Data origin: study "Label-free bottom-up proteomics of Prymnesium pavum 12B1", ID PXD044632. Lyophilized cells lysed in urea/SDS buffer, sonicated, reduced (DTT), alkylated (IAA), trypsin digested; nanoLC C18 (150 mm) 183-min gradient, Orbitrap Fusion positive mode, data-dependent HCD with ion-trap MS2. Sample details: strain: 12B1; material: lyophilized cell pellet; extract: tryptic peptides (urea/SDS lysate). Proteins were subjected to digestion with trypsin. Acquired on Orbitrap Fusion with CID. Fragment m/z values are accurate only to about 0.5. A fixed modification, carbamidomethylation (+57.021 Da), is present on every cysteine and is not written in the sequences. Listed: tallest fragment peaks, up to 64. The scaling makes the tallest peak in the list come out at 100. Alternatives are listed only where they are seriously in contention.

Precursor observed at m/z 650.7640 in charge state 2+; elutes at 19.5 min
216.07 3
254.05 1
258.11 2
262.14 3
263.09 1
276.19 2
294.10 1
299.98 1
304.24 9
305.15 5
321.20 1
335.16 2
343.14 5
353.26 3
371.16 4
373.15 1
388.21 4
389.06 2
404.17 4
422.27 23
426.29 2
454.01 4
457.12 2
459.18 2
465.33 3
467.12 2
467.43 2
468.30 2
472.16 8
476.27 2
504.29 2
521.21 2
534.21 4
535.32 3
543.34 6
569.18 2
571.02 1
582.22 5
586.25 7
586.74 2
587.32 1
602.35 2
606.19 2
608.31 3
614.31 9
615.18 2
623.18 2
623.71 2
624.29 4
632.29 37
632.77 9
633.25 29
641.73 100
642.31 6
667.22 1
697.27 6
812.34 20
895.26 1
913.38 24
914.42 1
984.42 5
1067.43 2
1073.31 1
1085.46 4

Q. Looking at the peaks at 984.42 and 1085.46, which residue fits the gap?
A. The observed gap, 101.04, agrees with the residue mass of threonine (T), 101.05.

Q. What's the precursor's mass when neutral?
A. M = (m/z − 1.00728) × 2 = 1299.513 Da.

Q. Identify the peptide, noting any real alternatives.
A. QSTATDDDYER
Chance of being right: 99%

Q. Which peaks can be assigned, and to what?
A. [(641.73, "p-H2O^2"), (913.38, "y7"), (812.34, "y6"), (304.24, "y2"), (472.16, "b5-NH3"), (586.25, "b6-H2O"), (543.34, "y9^2"), (697.27, "y5"), (582.22, "y4"), (984.42, "y8"), (388.21, "b4"), (1085.46, "y9"), (371.16, "b4-NH3"), (216.07, "b2"), (1067.43, "y9-H2O"), (457.12, "y7^2"), (914.42, "y7+i")]

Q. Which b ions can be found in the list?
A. b2 and b4.